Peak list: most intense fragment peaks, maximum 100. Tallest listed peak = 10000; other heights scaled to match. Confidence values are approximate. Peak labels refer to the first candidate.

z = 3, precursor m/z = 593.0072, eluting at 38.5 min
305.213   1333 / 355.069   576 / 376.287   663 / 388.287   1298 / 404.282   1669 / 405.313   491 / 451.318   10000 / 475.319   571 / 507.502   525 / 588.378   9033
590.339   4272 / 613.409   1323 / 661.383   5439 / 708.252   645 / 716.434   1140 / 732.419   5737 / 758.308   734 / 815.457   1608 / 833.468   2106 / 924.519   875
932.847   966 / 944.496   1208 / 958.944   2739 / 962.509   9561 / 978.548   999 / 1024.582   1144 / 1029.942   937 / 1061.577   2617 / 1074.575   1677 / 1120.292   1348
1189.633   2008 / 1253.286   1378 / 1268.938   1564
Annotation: {"whole tag": 305.213, "a1": 376.287, "b1": 404.282, "y1": 451.318, "b2": 475.319, "y2": 588.378, "b3": 590.339, "b4": 661.383, "y3": 716.434, "b5": 732.419, "b6-H2O": 815.457, "b6": 833.468, "b7-H2O": 944.496, "b7": 962.509, "b8": 1061.577, "b9": 1189.633}
Ranking:
1. (tmtpro)-VADAATEVQHK(tmtpro), 0.99
PTMs: a TMTpro tag on the N-terminus and a TMTpro tag on K11; Formula: C65[13C]14H131N17[15N]4O24; Monoisotopic mass: 1776.0027 Da; Cleavages seen: 10 of 10; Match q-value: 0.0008; Protein: Centrosomal protein of 170 kDa (CEP170, Q5SW79); Protein positions: 143-153; Species: Homo sapiens; Measured neutral mass: 1776.000 Da; Order not fixed by the main ion series: none

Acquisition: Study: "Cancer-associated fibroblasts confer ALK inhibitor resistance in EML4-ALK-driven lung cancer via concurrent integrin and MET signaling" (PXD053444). Sample species: Homo sapiens. The study asks how cancer-associated fibroblasts make EML4-ALK-driven non-small cell lung cancer cells resistant to ALK kinase inhibitors. Cell-type-specific labelling with amino acid precursors (CTAP) was combined with TMTpro 16-plex expression proteomics to compare cancer cells in monoculture and in coculture with fibroblasts, treated with vehicle (DMSO) or an ALK inhibitor, with 4 replicates each. All runs here are high-pH fractions of one multiplexed pool. Protease used: trypsin. Note that the instrument was Q Exactive.